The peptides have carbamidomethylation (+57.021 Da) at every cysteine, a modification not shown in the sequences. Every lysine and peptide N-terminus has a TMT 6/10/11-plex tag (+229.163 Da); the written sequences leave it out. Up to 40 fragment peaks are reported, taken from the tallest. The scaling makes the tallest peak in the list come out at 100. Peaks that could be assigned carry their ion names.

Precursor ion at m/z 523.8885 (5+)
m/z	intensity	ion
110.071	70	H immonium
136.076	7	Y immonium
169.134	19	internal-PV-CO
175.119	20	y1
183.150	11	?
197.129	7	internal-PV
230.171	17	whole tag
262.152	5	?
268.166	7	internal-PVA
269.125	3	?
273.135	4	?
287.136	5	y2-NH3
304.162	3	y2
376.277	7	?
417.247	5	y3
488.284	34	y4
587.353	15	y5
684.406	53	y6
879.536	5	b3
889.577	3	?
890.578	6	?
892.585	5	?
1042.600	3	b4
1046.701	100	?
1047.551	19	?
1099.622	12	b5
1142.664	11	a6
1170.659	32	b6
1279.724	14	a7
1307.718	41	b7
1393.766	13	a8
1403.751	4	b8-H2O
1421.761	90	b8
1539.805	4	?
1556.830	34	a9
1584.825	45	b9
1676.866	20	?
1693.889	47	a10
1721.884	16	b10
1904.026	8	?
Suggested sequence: EYKYGAHNYHPLPVALER (0.99)
Modifications: only the fixed ones | Molecular formula: C116[13C]8H185N29[15N]2O31 | Calculated monoisotopic mass: 2614.4062 Da | Intensity explained: 76% | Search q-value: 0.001 | Measured neutral mass: 2614.406 Da

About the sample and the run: The biological material was derived from Homo sapiens. Sample details: strain: iPSC line with NKX2-1 GFP and SFTPC tdTomato reporters; material: iPSC-derived alveolar epithelial type 2 cells; genotype: doxycycline-inducible KRAS G12D in AAVS1; extract: whole proteome; tmt mix: doxycycline vs vehicle. Digestion enzyme: trypsin. The experiment used Q Exactive HF-X as its mass spectrometer. Fragment m/z values are singly charged equivalents where a charge could be assigned, and as recorded otherwise.